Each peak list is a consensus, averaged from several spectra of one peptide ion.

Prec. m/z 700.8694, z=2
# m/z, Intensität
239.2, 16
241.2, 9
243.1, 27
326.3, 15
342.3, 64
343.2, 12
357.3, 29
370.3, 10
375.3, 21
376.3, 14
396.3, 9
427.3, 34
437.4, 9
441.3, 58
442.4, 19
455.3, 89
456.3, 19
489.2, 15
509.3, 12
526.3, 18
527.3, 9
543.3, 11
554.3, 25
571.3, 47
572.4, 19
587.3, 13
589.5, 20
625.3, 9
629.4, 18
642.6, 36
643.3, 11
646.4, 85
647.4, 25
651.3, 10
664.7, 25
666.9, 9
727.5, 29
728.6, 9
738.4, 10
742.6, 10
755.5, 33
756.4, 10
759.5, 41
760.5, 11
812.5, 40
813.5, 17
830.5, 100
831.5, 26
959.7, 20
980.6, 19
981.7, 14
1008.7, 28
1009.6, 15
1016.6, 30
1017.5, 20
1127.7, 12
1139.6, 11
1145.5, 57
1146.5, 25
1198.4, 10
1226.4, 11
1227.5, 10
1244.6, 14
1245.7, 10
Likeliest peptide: VREGEALGPVMSR (confidence 99%)
Modifications: none
Matched intensity: 61%
Bond coverage: 10 of 12
Peak labels:
- b2-NH3, 239.2
- a3, 357.3
- y3-H2O, 375.3
- b9²⁺, 455.3
- a5, 543.3
- b5-NH3, 554.3
- b5, 571.3
- y5, 589.5
- b6-NH3, 625.3
- y6-NH3, 629.4
- y6, 646.4
- y6 isotope, 647.4
- a7, 727.5
- b7-NH3, 738.4
- b7, 755.5
- b7 isotope, 756.4
- y7, 759.5
- y7 isotope, 760.5
- b8, 812.5
- y8, 830.5
- y8 isotope, 831.5
- y9, 959.7
- a10, 980.6
- b10, 1008.7
- b10 isotope, 1009.6
- y10, 1016.6
- y10 isotope, 1017.5
- b11, 1139.6
- y11, 1145.5
- y11 isotope, 1146.5

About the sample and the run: Species: Escherichia coli. Tandem mass spectra were obtained by CID. Fragments were measured at unit resolution, so match them within 0.5 m/z.